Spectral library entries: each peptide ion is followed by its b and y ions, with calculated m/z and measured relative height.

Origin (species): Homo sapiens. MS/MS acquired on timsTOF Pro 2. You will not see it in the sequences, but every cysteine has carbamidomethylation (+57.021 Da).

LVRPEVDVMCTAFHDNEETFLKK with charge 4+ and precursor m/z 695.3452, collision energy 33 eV
m/z 369.261 y 31 ann b3
m/z 388.292 y 29 ann y3
m/z 405.229 y 37 ann b7^2
m/z 454.764 y 57 ann b8^2
m/z 535.360 y 24 ann y4
m/z 595.356 y 42 ann b5
m/z 630.815 y 26 ann y10^2
m/z 636.408 y 17 ann y5
m/z 694.425 y 27 ann b6
m/z 704.349 y 28 ann y11^2
m/z 739.867 y 41 ann y12^2
m/z 765.451 y 11 ann y6
m/z 790.391 y 31 ann y13^2
m/z 809.452 y 98 ann b7
m/z 870.406 y 81 ann y14^2
m/z 894.493 y 4 ann y7
m/z 908.520 y 100 ann b8
m/z 935.927 y 24 ann y15^2
m/z 942.940 y 16 ann b16^2
m/z 985.461 y 13 ann y16^2
m/z 1008.536 y 16 ann y8
m/z 1039.560 y 20 ann b9
m/z 1042.974 y 23 ann y17^2
m/z 1071.983 y 20 ann b18^2
m/z 1123.563 y 12 ann y9

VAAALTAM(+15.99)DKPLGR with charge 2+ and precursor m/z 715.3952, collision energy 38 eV
m/z 232.140 y 46 ann y2
m/z 242.150 y 100 ann b3
m/z 313.187 y 54 ann b4
m/z 426.271 y 46 ann b5
m/z 442.277 y 49 ann y4
m/z 527.319 y 50 ann b6
m/z 570.372 y 37 ann y5
m/z 598.356 y 41 ann b7
m/z 685.399 y 49 ann y6
m/z 832.435 y 31 ann y7
m/z 903.472 y 41 ann y8
m/z 1004.519 y 52 ann y9
m/z 1117.603 y 28 ann y10

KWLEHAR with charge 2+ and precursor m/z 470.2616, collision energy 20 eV
m/z 246.156 y 17 ann y2
m/z 383.215 y 96 ann y3
m/z 512.258 y 81 ann y4
m/z 557.308 y 100 ann b4
m/z 625.342 y 57 ann y5
m/z 694.367 y 64 ann b5
m/z 765.404 y 80 ann b6
m/z 811.421 y 67 ann y6

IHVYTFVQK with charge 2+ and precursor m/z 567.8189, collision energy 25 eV
m/z 251.150 y 43 ann b2
m/z 275.171 y 47 ann y2
m/z 350.219 y 39 ann b3
m/z 513.282 y 26 ann b4
m/z 614.330 y 41 ann b5
m/z 622.356 y 34 ann y5
m/z 761.398 y 39 ann b6
m/z 785.419 y 36 ann y6
m/z 860.466 y 44 ann b7
m/z 884.488 y 100 ann y7
m/z 988.525 y 38 ann b8
m/z 1021.547 y 15 ann y8

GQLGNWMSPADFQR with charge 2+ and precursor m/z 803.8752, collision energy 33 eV
m/z 303.178 y 66 ann y2
m/z 450.246 y 66 ann y3
m/z 470.236 y 40 ann b5
m/z 636.310 y 39 ann y5
m/z 656.315 y 80 ann b6
m/z 733.363 y 31 ann y6
m/z 787.356 y 73 ann b7
m/z 820.395 y 100 ann y7
m/z 874.388 y 39 ann b8
m/z 951.435 y 27 ann y8
m/z 1137.515 y 22 ann y9
m/z 1157.504 y 33 ann b11
m/z 1251.557 y 38 ann y10
m/z 1308.579 y 13 ann y11
m/z 1421.663 y 19 ann y12

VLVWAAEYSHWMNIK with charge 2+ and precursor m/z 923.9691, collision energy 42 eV
m/z 312.228 y 100 ann b3
m/z 374.240 y 68 ann y3
m/z 498.307 y 40 ann b4
m/z 505.280 y 33 ann y4
m/z 569.345 y 45 ann b5
m/z 640.382 y 60 ann b6
m/z 691.360 y 45 ann y5
m/z 769.424 y 55 ann b7
m/z 828.419 y 81 ann y6
m/z 915.451 y 26 ann y7
m/z 1078.514 y 28 ann y8
m/z 1156.579 y 34 ann b10
m/z 1207.556 y 52 ann y9
m/z 1278.594 y 6 ann y10
m/z 1342.658 y 35 ann b11
m/z 1349.631 y 37 ann y11
m/z 1473.698 y 6 ann b12
m/z 1535.710 y 39 ann y12
m/z 1587.741 y 34 ann b13

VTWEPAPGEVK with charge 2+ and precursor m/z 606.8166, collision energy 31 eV
m/z 201.123 y 52 ann b2
m/z 516.245 y 36 ann b4
m/z 529.298 y 33 ann y5
m/z 600.335 y 35 ann y6
m/z 684.335 y 5 ann b6
m/z 697.388 y 100 ann y7
m/z 826.430 y 42 ann y8
m/z 1012.510 y 42 ann y9

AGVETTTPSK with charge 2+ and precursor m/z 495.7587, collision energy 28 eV
m/z 228.134 y 26 ann b3
m/z 331.198 y 58 ann y3
m/z 357.177 y 20 ann b4
m/z 432.245 y 30 ann y4
m/z 458.225 y 29 ann b5
m/z 533.293 y 34 ann y5
m/z 559.272 y 12 ann b6
m/z 634.341 y 77 ann y6
m/z 660.320 y 36 ann b7
m/z 763.383 y 100 ann y7
m/z 862.452 y 19 ann y8
m/z 919.473 y 21 ann y9

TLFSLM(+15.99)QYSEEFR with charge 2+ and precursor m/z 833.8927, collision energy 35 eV
m/z 215.139 y 74 ann b2
m/z 322.187 y 54 ann y2
m/z 362.207 y 67 ann b3
m/z 449.239 y 92 ann b4
m/z 451.230 y 36 ann y3
m/z 562.324 y 80 ann b5
m/z 667.305 y 76 ann y5
m/z 709.359 y 100 ann b6
m/z 830.368 y 86 ann y6
m/z 837.417 y 79 ann b7
m/z 958.427 y 34 ann y7
m/z 1000.481 y 44 ann b8
m/z 1087.513 y 19 ann b9
m/z 1105.462 y 86 ann y8
m/z 1216.555 y 38 ann b10
m/z 1218.546 y 46 ann y9
m/z 1305.578 y 47 ann y10
m/z 1452.646 y 64 ann y11

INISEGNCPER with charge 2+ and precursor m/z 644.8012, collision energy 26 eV
m/z 228.134 y 100 ann b2
m/z 401.214 y 85 ann y3
m/z 557.293 y 45 ann b5
m/z 561.245 y 60 ann y4
m/z 675.288 y 71 ann y5
m/z 732.309 y 58 ann y6
m/z 888.388 y 34 ann b8
m/z 948.384 y 62 ann y8
m/z 1061.468 y 50 ann y9
m/z 1114.483 y 41 ann b10
m/z 1175.511 y 12 ann y10

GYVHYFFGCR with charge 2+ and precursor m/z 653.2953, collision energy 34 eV
m/z 335.150 y 74 ann y2
m/z 457.219 y 53 ann b4
m/z 539.240 y 79 ann y4
m/z 620.283 y 22 ann b5
m/z 686.308 y 64 ann y5
m/z 849.371 y 100 ann y6
m/z 914.420 y 27 ann b7
m/z 971.441 y 72 ann b8
m/z 986.430 y 58 ann y7
m/z 1085.499 y 42 ann y8

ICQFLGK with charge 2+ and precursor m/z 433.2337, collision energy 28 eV
m/z 274.122 y 74 ann b2
m/z 317.218 y 63 ann y3
m/z 402.181 y 100 ann b3
m/z 464.287 y 78 ann y4
m/z 549.249 y 63 ann b4
m/z 592.345 y 94 ann y5
m/z 752.376 y 92 ann y6

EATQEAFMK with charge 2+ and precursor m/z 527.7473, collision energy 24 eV
m/z 278.153 y 61 ann y2
m/z 425.222 y 71 ann y3
m/z 430.193 y 60 ann b4
m/z 496.259 y 46 ann y4
m/z 559.236 y 61 ann b5
m/z 625.301 y 100 ann y5
m/z 753.360 y 69 ann y6
m/z 777.341 y 35 ann b7
m/z 854.408 y 75 ann y7
m/z 908.382 y 44 ann b8
m/z 925.445 y 33 ann y8